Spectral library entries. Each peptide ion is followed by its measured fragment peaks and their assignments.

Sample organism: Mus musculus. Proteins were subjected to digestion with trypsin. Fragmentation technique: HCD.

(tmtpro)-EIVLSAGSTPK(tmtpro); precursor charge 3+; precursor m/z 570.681
159.076 = 50 = int. SA
171.076 = 93
183.113 = 60
198.087 = 30 = int. SAG-H2O
216.098 = 46 = int. SAG
228.098 = 32
274.690 = 293 = y2 2+
282.181 = 27
285.120 = 39
305.214 = 33 = cleaved tag
316.210 = 28 = y3-H2O 2+
323.709 = 57
350.719 = 88
380.251 = 75
388.288 = 26
414.762 = 187
423.767 = 93
434.257 = 85 = b1
450.280 = 79
451.320 = 170 = y1
487.796 = 26
547.341 = 284 = b2
547.371 = 34
548.372 = 999 = y2
645.407 = 33
646.409 = 653 = b3
649.421 = 53 = y3
700.431 = 83
736.453 = 42 = y4
757.452 = 27
759.494 = 366 = b4
793.474 = 79 = y5
828.516 = 173 = b5-H2O
846.527 = 146 = b5
899.553 = 59 = b6-H2O
915.523 = 26
917.563 = 49 = b6
974.585 = 122 = b7
1043.606 = 89 = b8-H2O
1144.653 = 26 = b9-H2O
Probability: 99%

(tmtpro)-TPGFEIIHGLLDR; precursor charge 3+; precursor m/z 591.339
120.081 = 747 = immonium F
147.102 = 88
175.119 = 329 = y1
201.087 = 146
249.124 = 71
321.209 = 149
355.701 = 490 = y6 2+
401.754 = 201
406.262 = 357 = b1
412.243 = 110 = y7 2+
418.298 = 101
418.728 = 111
431.193 = 99 = int. PGFE
437.272 = 141
451.320 = 714
489.336 = 91
516.314 = 71 = y4
522.357 = 516
560.337 = 296 = b3
560.373 = 122
573.336 = 779 = y5
600.341 = 82 = b8 2+
623.405 = 419
661.384 = 77
683.878 = 136 = y12 2+
689.415 = 927
707.407 = 261 = b4
710.394 = 999 = y6
770.473 = 172
799.449 = 77 = b12 2+
802.500 = 343
823.479 = 410 = y7
836.448 = 925 = b5
873.537 = 259
936.562 = 150 = y8
949.532 = 500 = b6
1002.580 = 323
1062.615 = 268 = b7
1065.605 = 72 = y9
1366.749 = 132 = y12
Probability: 99%